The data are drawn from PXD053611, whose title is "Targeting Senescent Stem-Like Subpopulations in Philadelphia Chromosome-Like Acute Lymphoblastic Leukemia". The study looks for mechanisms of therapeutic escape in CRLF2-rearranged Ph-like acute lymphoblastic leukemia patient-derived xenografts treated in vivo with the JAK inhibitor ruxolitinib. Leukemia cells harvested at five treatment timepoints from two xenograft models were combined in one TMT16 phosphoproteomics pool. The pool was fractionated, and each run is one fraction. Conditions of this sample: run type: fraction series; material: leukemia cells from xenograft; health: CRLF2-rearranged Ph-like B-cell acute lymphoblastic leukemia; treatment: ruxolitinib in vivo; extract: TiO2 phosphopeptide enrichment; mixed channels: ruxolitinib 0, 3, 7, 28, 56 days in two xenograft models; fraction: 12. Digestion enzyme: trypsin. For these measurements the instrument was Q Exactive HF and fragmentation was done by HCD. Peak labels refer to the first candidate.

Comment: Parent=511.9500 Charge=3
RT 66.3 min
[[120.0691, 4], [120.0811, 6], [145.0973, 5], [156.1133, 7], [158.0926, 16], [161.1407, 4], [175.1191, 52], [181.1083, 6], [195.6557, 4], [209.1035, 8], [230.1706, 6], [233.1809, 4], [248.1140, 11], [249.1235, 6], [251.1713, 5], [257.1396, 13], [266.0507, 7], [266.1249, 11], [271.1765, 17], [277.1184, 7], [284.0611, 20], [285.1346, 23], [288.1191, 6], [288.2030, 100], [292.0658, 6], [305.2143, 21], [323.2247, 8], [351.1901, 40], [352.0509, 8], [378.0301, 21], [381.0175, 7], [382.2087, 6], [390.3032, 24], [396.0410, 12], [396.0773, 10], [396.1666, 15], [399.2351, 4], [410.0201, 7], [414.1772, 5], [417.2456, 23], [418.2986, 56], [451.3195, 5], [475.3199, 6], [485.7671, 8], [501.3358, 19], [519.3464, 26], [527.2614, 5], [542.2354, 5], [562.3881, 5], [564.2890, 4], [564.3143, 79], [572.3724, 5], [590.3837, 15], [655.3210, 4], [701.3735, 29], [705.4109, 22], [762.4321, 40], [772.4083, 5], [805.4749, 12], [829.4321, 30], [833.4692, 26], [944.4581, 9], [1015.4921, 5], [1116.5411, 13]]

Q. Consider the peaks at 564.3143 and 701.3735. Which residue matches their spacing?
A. The spacing of 137.0592 matches histidine (H), whose residue mass is 137.0589.

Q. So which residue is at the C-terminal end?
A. Arginine, symbol R.

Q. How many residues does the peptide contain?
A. 11 residues.

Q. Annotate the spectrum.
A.
y1 +R	175.1191
y2 +L	288.2030
y3 +E	417.2456
y4 +F	564.3143
y5 +H	701.3735
y5(2+)	351.1901
y6 +A	772.4083
y7 +G	829.4321
y8 +D	944.4581
y9 +A	1015.4921
y10 +T	1116.5411
b1 +[TMTpro]-I	418.2986
b2 +T	519.3464
b3 +A	590.3837
b4 +D	705.4109
b5 +G	762.4321
b6 +A	833.4692
b7(2+) +H	485.7671
y1-NH3	158.0926
y2-NH3	271.1765
y3-H2O	399.2351
b2-H2O	501.3358
b3-H2O	572.3724
a1	390.3032
a3	562.3881
a6	805.4749
internal-AH-CO	181.1083
internal-AH	209.1035
internal-FE-CO	249.1235
internal-HF-CO	257.1396
internal-GAH	266.1249
internal-FE	277.1184
internal-HF	285.1346
internal-TAD	288.1191
internal-HFE-H2O	396.1666
internal-HFE	414.1772
internal-HFEL	527.2614
immonium F	120.0811
whole tag	305.2143

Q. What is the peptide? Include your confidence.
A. {"[TMTpro]-ITADGAHFELR": "99%"}

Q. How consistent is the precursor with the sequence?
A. The computed m/z is 511.9497; the error is therefore +0.6 ppm.

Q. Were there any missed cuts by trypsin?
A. It has none.

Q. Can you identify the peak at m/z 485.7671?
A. m/z 485.7671 is identified as b7(2+), representing the first 7 residues (ITADGAH), charge 2+.